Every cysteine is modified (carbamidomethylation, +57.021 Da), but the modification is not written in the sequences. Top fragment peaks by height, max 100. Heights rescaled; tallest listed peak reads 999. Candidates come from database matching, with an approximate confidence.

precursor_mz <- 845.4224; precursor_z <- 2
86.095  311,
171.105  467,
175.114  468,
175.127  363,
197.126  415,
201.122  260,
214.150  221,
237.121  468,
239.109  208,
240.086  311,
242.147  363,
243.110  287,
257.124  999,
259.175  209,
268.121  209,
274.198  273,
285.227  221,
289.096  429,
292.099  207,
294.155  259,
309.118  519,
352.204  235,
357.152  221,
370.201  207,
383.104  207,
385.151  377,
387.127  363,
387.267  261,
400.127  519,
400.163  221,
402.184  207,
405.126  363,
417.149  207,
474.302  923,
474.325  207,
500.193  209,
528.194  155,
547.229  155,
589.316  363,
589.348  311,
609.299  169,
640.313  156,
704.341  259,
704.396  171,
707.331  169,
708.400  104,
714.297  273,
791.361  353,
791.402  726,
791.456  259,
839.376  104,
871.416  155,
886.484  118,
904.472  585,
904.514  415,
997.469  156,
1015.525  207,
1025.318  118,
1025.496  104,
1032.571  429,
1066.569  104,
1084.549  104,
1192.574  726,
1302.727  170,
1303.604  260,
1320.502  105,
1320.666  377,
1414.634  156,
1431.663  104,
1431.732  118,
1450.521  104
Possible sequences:
1. LGAQQCQLSDDSLVR, probability 90%
Theoretical neutral mass: 1688.8152 Da
Backbone bonds with an ion: 6 of 14
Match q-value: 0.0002
Protein's organism: Klebsiella pneumoniae
Precursor neutral mass: 1688.830 Da
Order taken from the database: L1-A3, C6-Q7, S9-D11, L13-R15
Ions assigned:
- 86.095: immonium L/I
- 242.147: b3
- 257.124: internal GAQ
- 352.204: b4-H2O
- 387.267: y3
- 405.126: internal SDDS
- 474.302: y4
- 791.402: y7
- 904.472: y8
- 1015.525: y9-NH3
- 1192.574: y10
- 1303.604: y11-NH3
- 1431.663: y12-NH3

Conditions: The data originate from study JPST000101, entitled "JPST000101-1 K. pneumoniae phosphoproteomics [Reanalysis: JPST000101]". Biological source: Klebsiella pneumoniae. Sample conditions: extract: phosphopeptide enrichment. Proteolytic enzyme: trypsin. The instrument in this experiment was TripleTOF 5600.